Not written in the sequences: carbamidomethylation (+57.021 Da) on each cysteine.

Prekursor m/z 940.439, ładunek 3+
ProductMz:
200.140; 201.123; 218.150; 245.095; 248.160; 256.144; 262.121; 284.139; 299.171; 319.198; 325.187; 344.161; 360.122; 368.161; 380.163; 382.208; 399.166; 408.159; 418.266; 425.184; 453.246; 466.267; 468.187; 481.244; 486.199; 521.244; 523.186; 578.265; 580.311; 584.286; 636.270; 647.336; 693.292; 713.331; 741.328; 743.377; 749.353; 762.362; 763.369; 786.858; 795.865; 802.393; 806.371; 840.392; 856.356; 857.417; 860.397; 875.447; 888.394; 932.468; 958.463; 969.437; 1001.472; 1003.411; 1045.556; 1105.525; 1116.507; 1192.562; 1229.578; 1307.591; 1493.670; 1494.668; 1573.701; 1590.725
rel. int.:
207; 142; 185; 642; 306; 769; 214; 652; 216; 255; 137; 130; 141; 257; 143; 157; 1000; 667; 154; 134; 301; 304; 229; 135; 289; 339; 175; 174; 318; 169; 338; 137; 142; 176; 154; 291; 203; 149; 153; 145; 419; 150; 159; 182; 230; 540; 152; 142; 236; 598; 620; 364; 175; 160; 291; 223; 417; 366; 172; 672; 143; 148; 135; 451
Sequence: IDPM[Oxidation]YLGYFIPWDSFTNYNFATK (99%)
Mods: oxidation on M4 | Elemental formula: C136H183N27O37S | Calculated mass: 2818.2989 Da | Intensity explained: 59% | From protein: Putative outer membrane protein (VSAL_I0165, B6EPC2) | Position in protein: 228-250 | Organism: Aliivibrio salmonicida | Residues whose order the peaks leave open: I1-Y5, T22-K23
Interpreted peaks: PWD internal at 399.166, y11 at 1307.591, PM[Oxidation]Y internal at 408.159, y8 at 958.463, y7 at 857.417, y13 at 1590.725, y13 2+ at 795.865, b9 at 1116.507, y10 at 1192.562, b8 at 969.437, PM[Oxidation]YL internal at 521.244, b5 at 636.270, y5 at 580.311, y2 at 248.160, y4 at 466.267, y6 at 743.377, PWDS internal at 486.199, GYF internal at 368.161, y3 at 319.198, y9 at 1105.525, b6 at 749.353, y7-NH3 at 840.392, DPM[Oxidation]Y internal at 523.186, PM[Oxidation]YLG internal at 578.265, b7 at 806.371, PM[Oxidation]YLGY internal at 741.328, y12 M+1 at 1494.668, y13-H2O 2+ at 786.858, y12 at 1493.670, a2 at 201.123, DPM[Oxidation] internal at 360.122, LGYF internal at 481.244, y13-NH3 at 1573.701, YNF internal at 425.184

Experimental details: The sample material stems from Aliivibrio salmonicida LFI1238. Sample details: strain: LFI1238; medium: minimal medium with 1% beta-chitin as sole carbon source; time: mid-exponential phase. The proteins had been digested by trypsin. MS2 spectra: HCD, acquired on Q Exactive.